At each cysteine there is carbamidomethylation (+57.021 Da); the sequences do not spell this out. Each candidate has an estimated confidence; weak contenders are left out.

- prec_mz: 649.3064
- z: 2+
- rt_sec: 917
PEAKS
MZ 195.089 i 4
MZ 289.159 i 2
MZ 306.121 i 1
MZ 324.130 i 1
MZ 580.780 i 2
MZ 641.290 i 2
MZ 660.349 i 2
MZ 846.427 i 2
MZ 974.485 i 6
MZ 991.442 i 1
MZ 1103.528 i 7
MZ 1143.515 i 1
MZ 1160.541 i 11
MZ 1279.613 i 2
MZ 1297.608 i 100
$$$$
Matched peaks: prec+ at 1297.608; y10+ at 1160.541; y9+ at 1103.528; y8+ at 974.485; b2+ at 195.089; y5+ at 660.349; y10++ at 580.780; y2+ at 289.159; y6+ at 846.427; b9-H2O+ at 991.442; y10-NH3+ at 1143.515; b3-H2O+ at 306.121; b3+ at 324.130
Call: HGEGAWNKENR
Confidence: near certain
Close rivals: none found
Modifications: none
Chemical formula: C54H80N20O18
Mass error: +1.8 ppm
Share of listed intensity explained: 97%
From protein: Bisphosphoglycerate mutase (BPGM, P07738)
Position in protein: 11-21
Stretches of unproven order: G4-A5, N7-E9, N10-R11

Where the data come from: Organisms in this study: Homo sapiens and Trypanosoma cruzi cruzi. Peptides were produced with trypsin as the protease. Mass spectrometer: TripleTOF 6600.